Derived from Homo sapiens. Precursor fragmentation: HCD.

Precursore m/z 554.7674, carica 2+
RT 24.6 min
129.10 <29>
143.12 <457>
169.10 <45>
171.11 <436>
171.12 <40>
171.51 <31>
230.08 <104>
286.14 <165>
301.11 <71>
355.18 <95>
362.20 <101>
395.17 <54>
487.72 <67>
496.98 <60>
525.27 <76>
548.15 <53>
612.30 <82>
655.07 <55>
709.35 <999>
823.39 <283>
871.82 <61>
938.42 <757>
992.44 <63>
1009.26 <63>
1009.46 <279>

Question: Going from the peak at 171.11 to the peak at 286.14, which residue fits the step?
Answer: gap=115.03; residue=aspartate (D); residue mass=115.03

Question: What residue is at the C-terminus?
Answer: Lysine, written K.

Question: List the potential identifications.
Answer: VADNPSYNTK, 99%

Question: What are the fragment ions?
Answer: 129.10: y1-H2O+; 143.12: a2+; 171.11: b2+; 230.08: internal DN; 286.14: b3+; 301.11: internal ADN; 355.18: y6++; 362.20: y3+; 525.27: y4+; 612.30: y5+; 709.35: y6+; 823.39: y7+; 938.42: y8+; 992.44: y9-NH3+; 1009.46: y9+